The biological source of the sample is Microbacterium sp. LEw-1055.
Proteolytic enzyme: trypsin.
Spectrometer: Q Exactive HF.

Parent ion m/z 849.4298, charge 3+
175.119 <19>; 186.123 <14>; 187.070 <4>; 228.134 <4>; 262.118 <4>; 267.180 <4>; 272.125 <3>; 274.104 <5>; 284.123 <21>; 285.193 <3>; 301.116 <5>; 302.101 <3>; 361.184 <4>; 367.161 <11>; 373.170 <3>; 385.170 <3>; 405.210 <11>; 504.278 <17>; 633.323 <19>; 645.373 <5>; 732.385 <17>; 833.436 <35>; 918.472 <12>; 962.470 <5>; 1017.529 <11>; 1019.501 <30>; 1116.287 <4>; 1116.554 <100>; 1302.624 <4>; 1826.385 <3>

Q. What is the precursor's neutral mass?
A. 2545.268 Da [(m/z − 1.00728) × 3].

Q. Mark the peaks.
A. y(1) +R (175.119) | y(3) +TE (405.210) | y(4) +V (504.278) | y(5) +E (633.323) | y(6) +V (732.385) | y(7) +T (833.436) | y(8) +E (962.470) | y(9) +G (1019.501) | y(10) +P (1116.554) | y(12) +GE (1302.624) | b(2) +GK (186.123) | b(3) +V (285.193) | b(6) +FNV (645.373) | b(9) +TGD (918.472) | b(10) +V (1017.529) | b(3)-H2O (267.180) | GE internal (187.070) | LN internal (228.134) | FN internal (262.118) | GDV internal (272.125) | TGD internal (274.104) | GEP internal (284.123) | NGE internal (301.116) | VTGD internal (373.170) | PGET internal (385.170)

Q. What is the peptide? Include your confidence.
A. GKVFNVTGDVLNGEPGETVEVTER (confidence 99%)

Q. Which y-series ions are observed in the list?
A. y1, y3, y4, y5, y6, y7, y8, y9, y10 and y12.

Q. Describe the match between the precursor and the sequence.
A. Computed m/z 849.4293, giving +0.6 ppm error.